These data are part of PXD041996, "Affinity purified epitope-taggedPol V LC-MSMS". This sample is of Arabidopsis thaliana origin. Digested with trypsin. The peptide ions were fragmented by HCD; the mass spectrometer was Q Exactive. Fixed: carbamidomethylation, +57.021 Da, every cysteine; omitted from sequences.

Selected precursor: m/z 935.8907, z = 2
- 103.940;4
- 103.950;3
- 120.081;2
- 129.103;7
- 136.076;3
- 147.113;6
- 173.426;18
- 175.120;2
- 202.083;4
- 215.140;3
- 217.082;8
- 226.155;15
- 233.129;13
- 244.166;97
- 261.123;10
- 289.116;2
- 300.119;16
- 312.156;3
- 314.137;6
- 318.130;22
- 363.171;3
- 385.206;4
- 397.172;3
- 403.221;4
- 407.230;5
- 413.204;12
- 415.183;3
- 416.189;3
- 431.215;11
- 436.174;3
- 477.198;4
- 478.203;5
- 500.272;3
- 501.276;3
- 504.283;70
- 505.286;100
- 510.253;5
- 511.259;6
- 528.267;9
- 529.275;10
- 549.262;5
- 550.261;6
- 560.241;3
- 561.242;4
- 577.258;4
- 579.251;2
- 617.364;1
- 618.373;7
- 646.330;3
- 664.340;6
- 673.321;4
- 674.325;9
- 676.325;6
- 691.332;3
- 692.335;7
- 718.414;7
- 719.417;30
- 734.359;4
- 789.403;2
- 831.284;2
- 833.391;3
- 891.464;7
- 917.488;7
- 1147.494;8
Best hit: NSSSSNFPGCGCSPDVAK, strong, 90%
Formula: C74H115N23O30S2
Theoretical neutral mass: 1869.7622 Da
Mass error: +2.5 ppm
Matched intensity: 7%
Cleavages seen: 5 of 17
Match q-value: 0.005
Residues whose order the peaks leave open: N1-S2, S4-F7, P8-C10, G11-A17
Peaks accounted for: 261.12 a3, 1147.49 y11, 129.10 y1-H2O, 147.11 y1, 202.08 b2, 833.39 y8, 289.12 b3, 120.08 immonium F